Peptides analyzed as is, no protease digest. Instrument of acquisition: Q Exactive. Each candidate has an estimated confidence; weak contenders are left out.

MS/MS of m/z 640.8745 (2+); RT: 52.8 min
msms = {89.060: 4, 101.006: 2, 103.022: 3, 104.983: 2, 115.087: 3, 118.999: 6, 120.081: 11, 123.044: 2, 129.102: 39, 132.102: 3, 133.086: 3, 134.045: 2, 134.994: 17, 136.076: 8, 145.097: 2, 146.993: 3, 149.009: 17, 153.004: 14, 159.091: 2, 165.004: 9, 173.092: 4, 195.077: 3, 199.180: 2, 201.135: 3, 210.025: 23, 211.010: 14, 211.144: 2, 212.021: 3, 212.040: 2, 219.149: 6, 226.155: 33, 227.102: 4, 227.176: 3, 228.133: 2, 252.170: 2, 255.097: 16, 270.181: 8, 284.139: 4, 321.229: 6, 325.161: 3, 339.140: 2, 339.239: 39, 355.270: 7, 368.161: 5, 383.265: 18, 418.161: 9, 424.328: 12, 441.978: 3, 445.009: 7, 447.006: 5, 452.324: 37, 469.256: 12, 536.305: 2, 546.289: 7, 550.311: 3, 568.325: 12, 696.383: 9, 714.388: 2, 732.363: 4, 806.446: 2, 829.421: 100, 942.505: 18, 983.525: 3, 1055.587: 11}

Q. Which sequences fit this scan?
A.
  PKIIPWGKVGAD (0.99)

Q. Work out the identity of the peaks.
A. 134.045 [y1], 546.289 [y6], 732.363 [y7], 829.421 [y8], 942.505 [y9], 1055.587 [y10], 226.155 [b2], 339.239 [b3], 452.324 [b4], 321.229 [b3-H2O], 424.328 [a4], 199.180 [internal-II-CO], 211.144 [internal-IP], 227.176 [internal-II], 228.133 [internal-VGA], 284.139 [internal-PW], 355.270 [internal-KII], 469.256 [internal-PWGK], 568.325 [internal-PWGKV], 159.091 [imm W]

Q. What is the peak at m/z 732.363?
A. m/z 732.363, ion y7, the last 7 residues (WGKVGAD), charge 1+.

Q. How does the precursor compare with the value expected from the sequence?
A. Taking 640.8717 as the calculated m/z, the error equals +4.4 ppm.